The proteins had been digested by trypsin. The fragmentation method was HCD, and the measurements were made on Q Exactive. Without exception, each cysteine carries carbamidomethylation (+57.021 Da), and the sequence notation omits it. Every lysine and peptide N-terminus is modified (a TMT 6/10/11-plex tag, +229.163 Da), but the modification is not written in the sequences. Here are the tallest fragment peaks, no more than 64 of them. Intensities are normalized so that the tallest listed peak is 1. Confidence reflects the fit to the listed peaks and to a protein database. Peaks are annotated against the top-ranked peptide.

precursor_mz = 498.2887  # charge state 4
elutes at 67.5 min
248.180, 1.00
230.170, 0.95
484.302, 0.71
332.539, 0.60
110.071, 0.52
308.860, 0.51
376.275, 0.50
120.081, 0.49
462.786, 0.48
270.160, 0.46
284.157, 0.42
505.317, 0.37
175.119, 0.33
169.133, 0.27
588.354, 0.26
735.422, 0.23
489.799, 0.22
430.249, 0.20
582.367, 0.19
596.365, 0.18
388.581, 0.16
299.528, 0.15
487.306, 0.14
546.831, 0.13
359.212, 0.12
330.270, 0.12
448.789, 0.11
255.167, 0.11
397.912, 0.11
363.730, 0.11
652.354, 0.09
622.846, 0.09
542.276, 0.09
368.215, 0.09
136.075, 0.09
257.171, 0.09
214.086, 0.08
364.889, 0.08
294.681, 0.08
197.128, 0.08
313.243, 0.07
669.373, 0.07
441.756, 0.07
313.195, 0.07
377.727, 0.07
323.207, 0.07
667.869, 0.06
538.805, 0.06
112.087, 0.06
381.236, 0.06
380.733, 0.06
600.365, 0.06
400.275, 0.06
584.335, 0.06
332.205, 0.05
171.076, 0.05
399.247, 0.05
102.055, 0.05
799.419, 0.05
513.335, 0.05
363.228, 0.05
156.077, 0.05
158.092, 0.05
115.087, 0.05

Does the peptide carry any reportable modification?
Yes. To report: oxidation on M9.

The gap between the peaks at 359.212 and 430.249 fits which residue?
The match is alanine (A): gap 71.037, residue mass 71.037.

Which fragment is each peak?
376.275 -> y1, 505.317 -> y2, 652.354 -> y3, 799.419 -> y4, 359.212 -> b1, 430.249 -> b2, 284.157 -> b3^2+, 462.786 -> b4^2+, 308.860 -> b4^3+, 332.539 -> b5^3+, 546.831 -> b6^2+, 364.889 -> b6^3+, 596.365 -> b7^2+, 397.912 -> b7^3+, 487.306 -> y2-H2O, 588.354 -> y3-CH4SO, 735.422 -> y4-CH4SO, 169.133 -> internal-PV-CO, 197.128 -> internal-PV, 102.055 -> imm(E), 110.071 -> imm(H), 120.081 -> imm(F), 230.170 -> cleaved tag

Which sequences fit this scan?
EAHKAPVFM[Oxidation]EK
Reliability: secure, 99%